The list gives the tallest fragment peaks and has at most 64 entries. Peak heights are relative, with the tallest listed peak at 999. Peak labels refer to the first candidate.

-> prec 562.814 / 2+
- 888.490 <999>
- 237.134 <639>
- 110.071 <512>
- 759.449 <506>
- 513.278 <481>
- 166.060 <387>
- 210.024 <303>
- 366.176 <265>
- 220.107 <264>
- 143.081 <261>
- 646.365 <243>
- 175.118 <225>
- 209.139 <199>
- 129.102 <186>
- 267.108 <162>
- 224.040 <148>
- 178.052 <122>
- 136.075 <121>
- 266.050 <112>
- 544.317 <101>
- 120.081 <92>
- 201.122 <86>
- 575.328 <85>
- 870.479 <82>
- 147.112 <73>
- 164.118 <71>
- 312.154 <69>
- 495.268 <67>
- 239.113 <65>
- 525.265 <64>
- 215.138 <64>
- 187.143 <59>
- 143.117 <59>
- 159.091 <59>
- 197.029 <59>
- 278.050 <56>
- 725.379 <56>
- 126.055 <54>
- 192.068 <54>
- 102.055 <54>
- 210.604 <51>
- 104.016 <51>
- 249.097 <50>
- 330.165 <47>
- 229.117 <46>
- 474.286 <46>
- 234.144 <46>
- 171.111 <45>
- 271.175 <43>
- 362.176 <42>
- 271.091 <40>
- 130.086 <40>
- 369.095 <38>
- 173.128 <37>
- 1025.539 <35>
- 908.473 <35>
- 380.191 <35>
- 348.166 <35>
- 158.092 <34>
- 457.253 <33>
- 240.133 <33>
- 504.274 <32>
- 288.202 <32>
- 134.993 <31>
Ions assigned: 175.118 y1+ | 288.202 y2+ | 474.286 y3+ | 575.328 y4+ | 646.365 y5+ | 759.449 y6+ | 888.490 y7+ | 513.278 y8++ | 237.134 b2+ | 366.176 b3+ | 240.133 b4++ | 158.092 y1-NH3+ | 271.175 y2-NH3+ | 457.253 y3-NH3+ | 870.479 y7-H2O+ | 504.274 y8-H2O++ | 348.166 b3-H2O+ | 209.139 a2+ | 239.113 int(HE-CO) | 249.097 int(HE-H2O) | 267.108 int(HE) | 380.191 int(HEL) | 102.055 Imm-E | 110.071 Imm-H | 159.091 Imm-W
Putative IDs:
* VHELATWLR (very strong, 99%)
Modified residues: none
Elemental formula: C52H81N15O13
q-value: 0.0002
Stretches of unproven order: none

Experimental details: The enzyme used for digestion was trypsin. Spectrometer: Q Exactive HF.